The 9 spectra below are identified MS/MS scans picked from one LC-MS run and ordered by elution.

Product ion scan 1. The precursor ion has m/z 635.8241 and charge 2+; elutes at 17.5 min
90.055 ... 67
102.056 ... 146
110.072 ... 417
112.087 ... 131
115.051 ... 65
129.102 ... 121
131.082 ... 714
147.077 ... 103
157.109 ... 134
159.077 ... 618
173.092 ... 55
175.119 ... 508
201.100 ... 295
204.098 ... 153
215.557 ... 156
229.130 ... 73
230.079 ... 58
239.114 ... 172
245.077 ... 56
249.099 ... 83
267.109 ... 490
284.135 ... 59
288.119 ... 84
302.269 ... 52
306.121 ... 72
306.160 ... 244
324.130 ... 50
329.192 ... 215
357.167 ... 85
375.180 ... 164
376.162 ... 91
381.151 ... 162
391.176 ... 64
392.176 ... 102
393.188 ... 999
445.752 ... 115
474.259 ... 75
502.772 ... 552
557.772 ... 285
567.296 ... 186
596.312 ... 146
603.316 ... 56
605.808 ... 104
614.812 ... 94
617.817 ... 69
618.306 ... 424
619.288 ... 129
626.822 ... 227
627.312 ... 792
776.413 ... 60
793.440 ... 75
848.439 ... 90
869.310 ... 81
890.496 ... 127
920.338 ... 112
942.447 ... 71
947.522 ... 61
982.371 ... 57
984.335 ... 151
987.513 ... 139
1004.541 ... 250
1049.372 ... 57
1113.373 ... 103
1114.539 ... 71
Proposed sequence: HEGGPPPGGRPGR - confident, 99%
Elemental formula: C53H83N21O16
Residues the ladder does not order: P6-R10, P11-G12
Assigned peaks:
102.056 → Imm-E
110.072 → Imm-H
112.087 → Imm-R-NH3
115.051 → int. GG
157.109 → y_1-H2O
175.119 → y_1
239.114 → a_2
249.099 → b_2-H2O
267.109 → b_2
306.121 → b_3-H2O
324.130 → b_3
329.192 → y_3
381.151 → b_4
445.752 → y_9++
474.259 → y_10++
502.772 → y_11++
567.296 → y_12++
626.822 → precursor-H2O++
627.312 → precursor-NH3++
776.413 → y_8-NH3
793.440 → y_8
890.496 → y_9
942.447 → b_10
947.522 → y_10
987.513 → y_11-NH3
1004.541 → y_11

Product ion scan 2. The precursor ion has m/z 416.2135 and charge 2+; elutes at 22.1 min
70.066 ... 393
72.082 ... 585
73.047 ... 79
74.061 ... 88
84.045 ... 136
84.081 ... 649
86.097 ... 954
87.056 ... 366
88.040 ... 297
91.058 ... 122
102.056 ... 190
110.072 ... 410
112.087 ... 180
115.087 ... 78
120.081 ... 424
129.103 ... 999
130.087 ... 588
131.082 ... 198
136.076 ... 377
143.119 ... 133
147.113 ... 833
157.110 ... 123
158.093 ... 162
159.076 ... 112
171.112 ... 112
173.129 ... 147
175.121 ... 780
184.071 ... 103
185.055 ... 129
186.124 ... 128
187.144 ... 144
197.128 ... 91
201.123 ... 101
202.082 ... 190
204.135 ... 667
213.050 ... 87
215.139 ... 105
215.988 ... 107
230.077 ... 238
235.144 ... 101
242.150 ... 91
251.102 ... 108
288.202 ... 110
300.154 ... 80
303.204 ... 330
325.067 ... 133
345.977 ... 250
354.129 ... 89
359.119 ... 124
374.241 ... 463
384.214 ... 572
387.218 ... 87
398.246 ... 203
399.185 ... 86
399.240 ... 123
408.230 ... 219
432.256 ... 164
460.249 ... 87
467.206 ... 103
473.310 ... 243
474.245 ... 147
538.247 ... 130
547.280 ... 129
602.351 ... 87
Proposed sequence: NDEVAVGK - confident, 99%
Elemental formula: C34H58N10O14
Residues the ladder does not order: N1-D2
Assigned peaks:
72.082 → Imm-V
84.045 → Imm-E-H2O
84.081 → Imm-K-NH3
87.056 → a_1
88.040 → Imm-D
102.056 → Imm-E
129.103 → y_1-H2O
130.087 → y_1-NH3
147.113 → y_1
186.124 → y_2-H2O
202.082 → a_2
204.135 → y_2
213.050 → b_2-NH3
230.077 → b_2
300.154 → int. EVA
303.204 → y_3
359.119 → b_3
374.241 → y_4
473.310 → y_5
602.351 → y_6

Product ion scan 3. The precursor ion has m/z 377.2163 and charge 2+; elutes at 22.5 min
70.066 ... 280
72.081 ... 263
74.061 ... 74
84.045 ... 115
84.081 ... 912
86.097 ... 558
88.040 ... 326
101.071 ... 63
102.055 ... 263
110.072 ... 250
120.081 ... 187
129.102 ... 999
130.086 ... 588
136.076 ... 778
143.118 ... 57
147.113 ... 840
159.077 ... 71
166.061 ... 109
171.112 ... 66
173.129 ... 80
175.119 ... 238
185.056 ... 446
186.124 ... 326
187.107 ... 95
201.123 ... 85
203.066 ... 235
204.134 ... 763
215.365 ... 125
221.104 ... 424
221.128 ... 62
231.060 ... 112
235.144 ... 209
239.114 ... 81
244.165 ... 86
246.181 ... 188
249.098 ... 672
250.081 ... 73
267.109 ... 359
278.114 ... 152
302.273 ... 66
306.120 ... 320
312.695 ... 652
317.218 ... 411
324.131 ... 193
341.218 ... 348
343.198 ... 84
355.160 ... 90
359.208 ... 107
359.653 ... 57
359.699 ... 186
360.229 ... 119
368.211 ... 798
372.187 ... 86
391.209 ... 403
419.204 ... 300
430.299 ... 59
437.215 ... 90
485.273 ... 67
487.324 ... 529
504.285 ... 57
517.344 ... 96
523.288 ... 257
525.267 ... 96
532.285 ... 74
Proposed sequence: EHGILGK - confident, 99%
Elemental formula: C33H56N10O10
Residues the ladder does not order: none
Assigned peaks:
84.045 → Imm-E-H2O
84.081 → Imm-K-NH3
86.097 → Imm-L/I
102.055 → a_1
110.072 → Imm-H
129.102 → y_1-H2O
130.086 → y_1-NH3
143.118 → int. GI-CO
147.113 → y_1
171.112 → int. GI
186.124 → y_2-H2O
187.107 → y_2-NH3
204.134 → y_2
239.114 → a_2
244.165 → y_5++
249.098 → b_2-H2O
267.109 → b_2
306.120 → b_3-H2O
312.695 → y_6++
317.218 → y_3
324.131 → b_3
341.218 → int. GILG
368.211 → precursor-H2O++
419.204 → b_4-H2O
430.299 → y_4
437.215 → b_4
487.324 → y_5
532.285 → b_5-H2O

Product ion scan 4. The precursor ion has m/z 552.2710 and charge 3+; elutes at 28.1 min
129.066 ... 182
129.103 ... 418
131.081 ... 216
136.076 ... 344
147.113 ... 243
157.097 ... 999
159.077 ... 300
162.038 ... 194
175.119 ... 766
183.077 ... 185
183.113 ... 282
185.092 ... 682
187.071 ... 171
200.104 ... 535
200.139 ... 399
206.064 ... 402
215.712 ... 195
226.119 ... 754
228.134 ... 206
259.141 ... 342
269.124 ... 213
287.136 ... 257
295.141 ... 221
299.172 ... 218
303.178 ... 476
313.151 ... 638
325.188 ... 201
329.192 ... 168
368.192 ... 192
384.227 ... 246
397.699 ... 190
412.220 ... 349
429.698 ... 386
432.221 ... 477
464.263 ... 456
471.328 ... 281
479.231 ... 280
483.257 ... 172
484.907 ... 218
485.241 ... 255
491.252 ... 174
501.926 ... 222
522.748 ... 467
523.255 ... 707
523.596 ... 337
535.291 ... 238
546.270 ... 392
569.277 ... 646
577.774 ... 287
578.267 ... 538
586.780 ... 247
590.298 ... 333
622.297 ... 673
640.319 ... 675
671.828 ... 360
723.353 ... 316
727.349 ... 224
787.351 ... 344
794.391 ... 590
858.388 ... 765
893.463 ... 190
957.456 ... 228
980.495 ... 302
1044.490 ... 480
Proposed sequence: SPQVAQSVAM[+15.9949]AHEGAR - confident, 99%
Elemental formula: C67H111N23O24S
Residues the ladder does not order: S1-P2, G14-A15
Assigned peaks:
129.066 → int. GA
157.097 → a_2
159.077 → int. EG-CO
175.119 → y_1
185.092 → b_2
187.071 → int. EG
200.104 → int. AQ
200.139 → int. QV-CO
226.119 → int. PQ
228.134 → int. QV
269.124 → int. AQS-H2O
287.136 → int. AQS
295.141 → b_3-H2O
299.172 → int. QVA
303.178 → y_3
313.151 → b_3
325.188 → int. PQV
384.227 → a_4
397.699 → y_8-CH4SO++
412.220 → b_4
429.698 → y_8++
432.221 → y_4
479.231 → y_9++
483.257 → b_5
522.748 → y_10++
546.270 → precursor-H2O+++
569.277 → y_5
577.774 → y_11-H2O++
578.267 → y_11-NH3++
586.780 → y_11++
590.298 → y_12-CH4SO++
622.297 → y_12++
640.319 → y_6
671.828 → y_13++
723.353 → y_7-CH4SO
727.349 → y_14-NH3++
787.351 → y_7
794.391 → y_8-CH4SO
858.388 → y_8
893.463 → y_9-CH4SO
957.456 → y_9
980.495 → y_10-CH4SO
1044.490 → y_10

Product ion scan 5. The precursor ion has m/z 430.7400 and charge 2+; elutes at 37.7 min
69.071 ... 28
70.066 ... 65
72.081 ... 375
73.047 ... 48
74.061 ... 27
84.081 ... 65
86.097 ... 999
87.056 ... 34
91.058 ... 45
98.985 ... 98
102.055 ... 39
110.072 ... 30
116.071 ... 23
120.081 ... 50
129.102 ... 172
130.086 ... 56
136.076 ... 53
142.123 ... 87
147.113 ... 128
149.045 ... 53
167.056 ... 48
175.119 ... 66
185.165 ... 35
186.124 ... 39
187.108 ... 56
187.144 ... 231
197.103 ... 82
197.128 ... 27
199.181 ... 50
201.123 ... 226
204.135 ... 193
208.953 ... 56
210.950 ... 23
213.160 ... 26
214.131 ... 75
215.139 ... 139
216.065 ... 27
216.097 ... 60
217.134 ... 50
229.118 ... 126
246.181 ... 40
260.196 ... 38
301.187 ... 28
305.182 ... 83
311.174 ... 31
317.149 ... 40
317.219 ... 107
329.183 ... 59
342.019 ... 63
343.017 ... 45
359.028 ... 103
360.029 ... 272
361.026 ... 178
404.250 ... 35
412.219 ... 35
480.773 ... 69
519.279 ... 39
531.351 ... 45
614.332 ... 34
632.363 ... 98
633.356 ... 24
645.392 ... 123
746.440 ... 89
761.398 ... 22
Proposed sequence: VELDVTGK - confident, 99%
Elemental formula: C37H65N9O14
Residues the ladder does not order: none
Assigned peaks:
72.081 → Imm-V
74.061 → Imm-T
84.081 → Imm-K-NH3
86.097 → Imm-L/I
102.055 → Imm-E
129.102 → y_1-H2O
130.086 → y_1-NH3
147.113 → y_1
186.124 → y_2-H2O
187.108 → y_2-NH3
201.123 → a_2
204.135 → y_2
229.118 → b_2
305.182 → y_3
404.250 → y_4
519.279 → y_5
632.363 → y_6
761.398 → y_7

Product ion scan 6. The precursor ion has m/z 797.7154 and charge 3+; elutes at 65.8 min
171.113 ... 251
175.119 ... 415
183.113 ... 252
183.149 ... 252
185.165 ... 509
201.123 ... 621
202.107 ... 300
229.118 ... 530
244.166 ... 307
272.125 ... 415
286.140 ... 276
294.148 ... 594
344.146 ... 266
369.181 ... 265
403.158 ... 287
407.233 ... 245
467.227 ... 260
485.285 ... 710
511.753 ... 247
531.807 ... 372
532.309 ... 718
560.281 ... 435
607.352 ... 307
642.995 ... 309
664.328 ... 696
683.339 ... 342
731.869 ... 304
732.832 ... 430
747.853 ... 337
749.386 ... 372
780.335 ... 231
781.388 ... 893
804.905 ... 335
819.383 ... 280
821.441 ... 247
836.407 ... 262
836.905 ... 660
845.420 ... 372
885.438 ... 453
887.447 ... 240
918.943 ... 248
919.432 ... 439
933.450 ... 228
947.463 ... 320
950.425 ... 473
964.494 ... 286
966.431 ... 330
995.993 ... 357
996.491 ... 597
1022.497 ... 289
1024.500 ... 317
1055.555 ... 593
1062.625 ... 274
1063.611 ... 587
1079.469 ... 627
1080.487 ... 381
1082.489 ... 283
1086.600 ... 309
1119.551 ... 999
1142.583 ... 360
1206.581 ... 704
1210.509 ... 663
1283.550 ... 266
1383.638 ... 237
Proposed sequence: IDDGPGFQGANISPHYDSLLM[+15.9949]K - confident, 99%
Elemental formula: C105H159N27O35S
Residues the ladder does not order: I1-D2, G9-I12, Y16-D17, S18-L19, M21-K22
Assigned peaks:
201.123 → a_2
229.118 → b_2
294.148 → y_2
344.146 → b_3
407.233 → y_3
511.753 → y_8++
560.281 → y_9++
607.352 → y_5
683.339 → y_19+++
749.386 → y_14-CH4SO++
781.388 → y_14++
821.441 → y_7-CH4SO
836.407 → y_15-H2O++
836.905 → y_15-NH3++
845.420 → y_15++
885.438 → y_7
918.943 → y_16++
947.463 → y_17++
995.993 → y_18++
996.491 → y_18++ M+1
1022.497 → y_8
1024.500 → y_19++
1055.555 → y_9-CH4SO
1119.551 → y_9
1142.583 → y_10-CH4SO
1206.581 → y_10

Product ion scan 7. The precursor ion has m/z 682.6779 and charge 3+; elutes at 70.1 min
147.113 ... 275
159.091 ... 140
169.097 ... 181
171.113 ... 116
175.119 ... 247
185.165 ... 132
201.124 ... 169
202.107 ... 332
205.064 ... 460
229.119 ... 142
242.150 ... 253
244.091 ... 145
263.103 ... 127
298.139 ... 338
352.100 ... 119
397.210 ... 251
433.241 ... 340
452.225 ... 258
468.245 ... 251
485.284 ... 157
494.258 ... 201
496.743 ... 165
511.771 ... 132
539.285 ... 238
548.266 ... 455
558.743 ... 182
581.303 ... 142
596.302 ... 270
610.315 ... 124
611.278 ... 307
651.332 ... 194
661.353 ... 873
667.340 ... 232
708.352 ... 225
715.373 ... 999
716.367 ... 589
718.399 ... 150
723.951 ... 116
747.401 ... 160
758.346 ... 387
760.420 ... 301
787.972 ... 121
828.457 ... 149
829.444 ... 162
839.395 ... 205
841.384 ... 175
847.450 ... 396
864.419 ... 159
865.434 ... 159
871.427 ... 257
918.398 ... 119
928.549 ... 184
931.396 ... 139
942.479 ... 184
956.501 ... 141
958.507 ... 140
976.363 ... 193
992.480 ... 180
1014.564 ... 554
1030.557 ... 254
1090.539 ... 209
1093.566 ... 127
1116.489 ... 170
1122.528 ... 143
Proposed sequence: AAPAEVAQAFDQSVIDGQTK - fairly confident, 90%
Elemental formula: C88H140N24O32
Residues the ladder does not order: A1-V6, Q8-F10, D11-Q12, G17-T19
Assigned peaks:
147.113 → y_1
298.139 → int. PAE
397.210 → int. PAEV
433.241 → y_4
468.245 → int. PAEVA
539.285 → b_6
548.266 → y_5
596.302 → int. PAEVAQ
610.315 → b_7
661.353 → y_6
760.420 → y_7
829.444 → y_8-H2O
847.450 → y_8
1090.539 → y_10

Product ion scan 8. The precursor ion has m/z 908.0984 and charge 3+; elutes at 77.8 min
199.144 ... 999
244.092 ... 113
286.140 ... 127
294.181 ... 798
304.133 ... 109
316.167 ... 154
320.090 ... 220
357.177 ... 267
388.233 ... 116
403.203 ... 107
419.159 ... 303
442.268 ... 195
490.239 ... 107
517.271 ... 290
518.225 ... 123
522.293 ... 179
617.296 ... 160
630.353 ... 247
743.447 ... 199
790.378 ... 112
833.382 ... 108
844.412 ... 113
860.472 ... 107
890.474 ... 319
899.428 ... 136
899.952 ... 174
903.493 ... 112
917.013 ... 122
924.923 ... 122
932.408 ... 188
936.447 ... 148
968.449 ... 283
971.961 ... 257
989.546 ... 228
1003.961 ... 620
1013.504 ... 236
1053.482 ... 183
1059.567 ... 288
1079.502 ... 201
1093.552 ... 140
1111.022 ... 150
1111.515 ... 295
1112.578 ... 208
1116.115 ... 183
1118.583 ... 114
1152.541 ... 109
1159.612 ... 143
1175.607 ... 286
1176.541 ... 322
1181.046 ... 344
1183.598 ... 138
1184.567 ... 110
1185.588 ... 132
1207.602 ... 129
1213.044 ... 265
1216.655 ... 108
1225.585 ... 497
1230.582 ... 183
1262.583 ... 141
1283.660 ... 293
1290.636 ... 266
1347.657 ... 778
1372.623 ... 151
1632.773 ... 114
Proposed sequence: VVVGM[+15.9949]DVASSEFLM[+15.9949]PDGRYDLDFK - confident, 99%
Elemental formula: C120H184N28O40S2
Residues the ladder does not order: G4-D6, S10-E11, F12-L13, P15-D16, G17-D20, L21-D22, F23-K24
Assigned peaks:
199.144 → b_2
286.140 → int. DVA
294.181 → y_2
304.133 → int. VGM[+15.9949]
320.090 → int. GM[+15.9949]D
403.203 → int. VVGM[+15.9949]
419.159 → int. VGM[+15.9949]D
522.293 → y_4
617.296 → b_6
924.923 → y_15++
936.447 → y_16-CH4SO++
968.449 → y_16++
971.961 → y_17-CH4SO++
1003.961 → y_17++
1013.504 → y_8
1111.515 → y_9-NH3
1181.046 → y_21-CH4SO++
1213.044 → y_21++
1225.585 → y_10
1230.582 → y_22-CH4SO++
1262.583 → y_22++
1372.623 → y_11
1632.773 → y_13
Probably co-isolated: IADGLGDGEVM[+15.9949]LLENVR, charge 2, m/z 908.96; its peaks: b_4 357.177, y_3 388.233, y_4 517.271, y_5 630.353, y_6 743.447, y_7 890.474, y_8 989.546, y_9 1118.583, y_10 1175.607, y_11 1290.636, y_12 1347.657

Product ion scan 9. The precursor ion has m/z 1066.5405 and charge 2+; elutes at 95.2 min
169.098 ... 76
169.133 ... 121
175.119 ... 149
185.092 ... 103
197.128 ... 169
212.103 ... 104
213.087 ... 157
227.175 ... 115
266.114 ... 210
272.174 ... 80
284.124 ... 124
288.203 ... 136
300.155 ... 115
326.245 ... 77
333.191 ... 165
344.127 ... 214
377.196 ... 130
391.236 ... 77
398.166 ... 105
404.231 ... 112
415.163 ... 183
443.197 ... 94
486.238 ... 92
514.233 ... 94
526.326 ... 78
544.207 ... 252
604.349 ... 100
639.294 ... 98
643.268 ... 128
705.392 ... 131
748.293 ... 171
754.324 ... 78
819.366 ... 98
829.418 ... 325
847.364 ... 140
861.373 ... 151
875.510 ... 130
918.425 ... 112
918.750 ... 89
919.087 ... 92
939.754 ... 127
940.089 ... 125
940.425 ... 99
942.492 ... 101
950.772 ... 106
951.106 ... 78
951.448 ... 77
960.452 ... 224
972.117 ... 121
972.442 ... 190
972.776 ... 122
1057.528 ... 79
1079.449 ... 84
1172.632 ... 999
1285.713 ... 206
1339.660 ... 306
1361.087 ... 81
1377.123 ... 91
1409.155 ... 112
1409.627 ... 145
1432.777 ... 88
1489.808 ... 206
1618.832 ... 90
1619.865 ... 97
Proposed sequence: VPMDAEGFLPAEGITSLAWK - confident, 99%
Elemental formula: C98H150N22O29S
Residues the ladder does not order: V1-P2, M3-D4, P10-E12, G13-I14, S16-L17, W19-K20
Assigned peaks:
169.133 → a_2
197.128 → b_2
300.155 → int. EGI
333.191 → y_2
344.127 → int. PMD
404.231 → y_3
415.163 → int. PMDA
443.197 → b_4
486.238 → a_5
514.233 → b_5
544.207 → int. PMDAE
604.349 → y_5
643.268 → b_6
705.392 → y_6
819.366 → a_8
847.364 → b_8
875.510 → y_8
960.452 → b_9
1057.528 → precursor-H2O++
1172.632 → y_11
1285.713 → y_12
1432.777 → y_13
1489.808 → y_14
1618.832 → y_15
Probably co-isolated: DPAPPPVAYLQNSGGIFM[+15.9949]DMTSHDFDMAR, charge 3, m/z 1066.15; its peaks: y_1 175.119, b_2 213.087, b_3 284.124, y_3 377.196, y_5 639.294, y_6 754.324

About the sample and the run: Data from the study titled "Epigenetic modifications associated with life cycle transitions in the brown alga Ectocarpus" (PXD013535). This one is from Ectocarpus siliculosus. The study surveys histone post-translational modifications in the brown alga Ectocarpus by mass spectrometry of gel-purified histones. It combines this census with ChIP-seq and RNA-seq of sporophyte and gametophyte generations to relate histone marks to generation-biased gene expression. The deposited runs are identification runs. Recorded for this sample: strain: Ec32; material: histones from isolated nuclei; extract: acid-extracted histones, SDS-PAGE gel band, protease digest. Peptides were generated by digestion with trypsin. The spectra come from Q Exactive HF-X, and fragmentation was by HCD.